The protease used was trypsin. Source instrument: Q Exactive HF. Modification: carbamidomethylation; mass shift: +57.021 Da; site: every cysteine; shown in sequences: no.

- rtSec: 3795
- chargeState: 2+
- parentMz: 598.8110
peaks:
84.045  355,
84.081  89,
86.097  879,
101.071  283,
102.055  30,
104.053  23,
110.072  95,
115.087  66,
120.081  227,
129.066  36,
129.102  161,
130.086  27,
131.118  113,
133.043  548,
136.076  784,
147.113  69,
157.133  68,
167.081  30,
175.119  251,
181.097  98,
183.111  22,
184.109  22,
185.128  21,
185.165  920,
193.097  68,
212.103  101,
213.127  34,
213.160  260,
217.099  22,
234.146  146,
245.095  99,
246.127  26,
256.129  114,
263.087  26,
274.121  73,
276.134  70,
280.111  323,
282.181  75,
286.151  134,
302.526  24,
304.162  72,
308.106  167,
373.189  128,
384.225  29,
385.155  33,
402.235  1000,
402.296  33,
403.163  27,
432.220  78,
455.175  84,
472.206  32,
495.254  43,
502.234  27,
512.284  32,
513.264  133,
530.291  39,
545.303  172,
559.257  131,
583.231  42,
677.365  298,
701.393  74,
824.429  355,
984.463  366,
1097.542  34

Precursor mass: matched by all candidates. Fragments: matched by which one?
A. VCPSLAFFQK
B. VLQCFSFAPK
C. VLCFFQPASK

C
The counts of b and y ions that match are 2 for A, 4 for B and 10 for C.

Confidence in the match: 99%
Ion assignments:
147.113 → y1
234.146 → y2
402.235 → y4
530.291 → y5
677.365 → y6
824.429 → y7
984.463 → y8
1097.542 → y9
213.160 → b2
373.189 → b3
129.102 → y1-H2O
130.086 → y1-NH3
384.225 → y4-H2O
512.284 → y5-H2O
513.264 → y5-NH3
185.165 → a2
246.127 → int(LC-CO)
256.129 → int(PAS)
274.121 → int(LC)
276.134 → int(FQ)
280.111 → int(CF-CO)
308.106 → int(CF)
455.175 → int(CFF)
583.231 → int(CFFQ)
84.045 → imm Q-NH3
84.081 → imm K-NH3
86.097 → imm L/I
101.071 → imm Q
120.081 → imm F
133.043 → imm C(cam)